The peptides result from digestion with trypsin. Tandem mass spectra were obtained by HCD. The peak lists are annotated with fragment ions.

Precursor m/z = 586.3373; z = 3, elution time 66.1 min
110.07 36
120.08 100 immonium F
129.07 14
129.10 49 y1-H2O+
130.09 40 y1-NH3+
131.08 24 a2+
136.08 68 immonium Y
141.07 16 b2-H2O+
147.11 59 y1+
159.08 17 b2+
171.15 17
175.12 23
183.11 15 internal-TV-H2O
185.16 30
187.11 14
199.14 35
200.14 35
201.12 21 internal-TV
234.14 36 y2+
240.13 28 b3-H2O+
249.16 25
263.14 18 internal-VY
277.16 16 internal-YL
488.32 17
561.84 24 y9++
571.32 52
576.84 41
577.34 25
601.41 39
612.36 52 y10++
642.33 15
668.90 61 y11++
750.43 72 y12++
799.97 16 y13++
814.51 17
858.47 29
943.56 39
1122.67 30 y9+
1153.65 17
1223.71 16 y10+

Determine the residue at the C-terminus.
K, that is, lysine.

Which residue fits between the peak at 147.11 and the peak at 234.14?
Observed difference: 87.03. Matching residue: serine (S). Residue mass: 87.03.

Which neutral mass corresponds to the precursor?
In daltons, 1755.990, from (m/z − 1.00728) × 3.

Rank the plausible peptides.
  GTVYLTPYRVIFLSK | 0.99

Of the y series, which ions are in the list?
y1, y2, y9, y10, y11, y12 and y13.

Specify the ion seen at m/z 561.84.
Peak m/z 561.84 -> y9++: the last 9 residues (PYRVIFLSK), charge 2+.